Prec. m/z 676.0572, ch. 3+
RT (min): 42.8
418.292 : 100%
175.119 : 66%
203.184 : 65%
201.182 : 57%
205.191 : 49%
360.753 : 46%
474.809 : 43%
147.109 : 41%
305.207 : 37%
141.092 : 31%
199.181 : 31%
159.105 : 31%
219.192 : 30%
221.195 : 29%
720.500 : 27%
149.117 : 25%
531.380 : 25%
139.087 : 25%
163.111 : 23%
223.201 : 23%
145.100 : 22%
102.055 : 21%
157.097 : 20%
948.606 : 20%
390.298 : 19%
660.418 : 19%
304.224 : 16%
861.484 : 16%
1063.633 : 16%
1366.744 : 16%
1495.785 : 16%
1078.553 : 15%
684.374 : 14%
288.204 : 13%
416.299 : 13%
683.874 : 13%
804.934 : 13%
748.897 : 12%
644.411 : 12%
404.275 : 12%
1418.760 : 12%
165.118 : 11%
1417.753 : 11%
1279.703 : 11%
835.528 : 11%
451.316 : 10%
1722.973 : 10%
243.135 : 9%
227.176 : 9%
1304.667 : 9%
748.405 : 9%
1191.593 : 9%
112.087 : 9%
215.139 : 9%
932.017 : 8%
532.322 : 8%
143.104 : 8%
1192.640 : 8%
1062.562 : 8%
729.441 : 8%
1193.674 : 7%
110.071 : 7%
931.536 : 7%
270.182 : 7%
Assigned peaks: {"418.292": "b1", "175.119": "y1", "360.753": "y3++", "474.809": "y5++", "720.500": "y3", "531.380": "b2", "102.055": "Imm-E", "948.606": "y5", "390.298": "a1", "660.418": "b3", "861.484": "b10-NH3++", "1063.633": "y6", "1366.744": "y9", "1495.785": "y10", "1078.553": "b7", "684.374": "y9++ isotope", "288.204": "y2", "683.874": "y9++", "804.934": "y11++", "1279.703": "y8", "835.528": "y4", "748.405": "y10++", "112.087": "Imm-R-NH3", "532.322": "y6++", "729.441": "b4-H2O"}
Possible identities: {"[iTRAQ8plex]-LIESSEDLDK[iTRAQ8plex]LR": "secure"}
Molecular formula: C74[13C]14H152N22[15N]2O29
Matched intensity: 43%
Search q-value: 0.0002
Order not shown by the fragments: S5-E6

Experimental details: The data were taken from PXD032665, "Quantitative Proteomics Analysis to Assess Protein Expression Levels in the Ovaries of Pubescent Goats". In terms of species, the sample is from Capra hircus. Sample details: strain: Anhui white goat; material: ovary; itraq mix: prepubertal and pubertal ovaries. The peptides come from proteins digested with trypsin. For these measurements the instrument was Q Exactive HF.